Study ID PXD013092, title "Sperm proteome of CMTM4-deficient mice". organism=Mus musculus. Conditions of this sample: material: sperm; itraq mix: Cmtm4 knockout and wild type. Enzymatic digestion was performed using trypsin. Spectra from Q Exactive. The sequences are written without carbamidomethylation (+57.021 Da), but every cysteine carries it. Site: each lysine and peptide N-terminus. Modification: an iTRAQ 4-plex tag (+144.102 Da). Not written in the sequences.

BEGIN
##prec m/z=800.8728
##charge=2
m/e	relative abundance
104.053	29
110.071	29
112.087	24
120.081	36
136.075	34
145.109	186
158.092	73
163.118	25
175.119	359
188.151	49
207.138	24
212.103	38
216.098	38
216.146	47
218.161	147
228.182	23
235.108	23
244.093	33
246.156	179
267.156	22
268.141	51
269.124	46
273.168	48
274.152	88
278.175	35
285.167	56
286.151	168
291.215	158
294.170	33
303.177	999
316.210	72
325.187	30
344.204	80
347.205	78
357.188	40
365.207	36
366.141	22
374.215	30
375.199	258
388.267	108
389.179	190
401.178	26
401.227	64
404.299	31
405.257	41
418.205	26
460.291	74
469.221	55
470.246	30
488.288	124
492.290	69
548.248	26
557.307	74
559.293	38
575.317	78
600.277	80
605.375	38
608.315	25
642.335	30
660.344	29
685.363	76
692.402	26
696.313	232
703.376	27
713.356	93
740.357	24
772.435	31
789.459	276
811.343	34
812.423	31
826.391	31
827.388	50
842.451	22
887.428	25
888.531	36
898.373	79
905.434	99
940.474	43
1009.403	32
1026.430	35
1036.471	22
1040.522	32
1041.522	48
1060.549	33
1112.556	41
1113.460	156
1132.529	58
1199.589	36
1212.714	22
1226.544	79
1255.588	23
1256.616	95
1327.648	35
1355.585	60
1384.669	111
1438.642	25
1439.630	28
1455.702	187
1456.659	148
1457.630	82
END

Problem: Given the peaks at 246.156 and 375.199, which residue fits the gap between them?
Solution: The two peaks differ by 129.043; this matches glutamate (E), residue mass 129.043.

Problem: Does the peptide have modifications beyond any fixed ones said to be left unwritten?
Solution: No modifications to list.

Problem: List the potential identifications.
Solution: TELSQSDMFDQR (0.99)

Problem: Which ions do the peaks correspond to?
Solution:
  104.053 imm M
  112.087 imm R-NH3
  120.081 imm F
  145.109 intact tag
  158.092 y1-NH3
  175.119 y1
  216.098 SQ internal
  218.161 a1
  244.093 DQ internal
  246.156 b1
  285.167 y2-H2O
  286.151 y2-NH3
  303.177 y2
  347.205 a2
  357.188 b2-H2O
  375.199 b2
  401.178 y3-NH3
  418.205 y3
  460.291 a3
  488.288 b3
  548.248 y4-NH3
  557.307 b4-H2O
  575.317 b4
  685.363 b5-H2O
  696.313 y5
  703.376 b5
  811.343 y6
  887.428 b7-H2O
  898.373 y7
  905.434 b7
  1009.403 y8-NH3
  1026.430 y8
  1036.471 b8
  1113.460 y9
  1226.544 y10
  1355.585 y11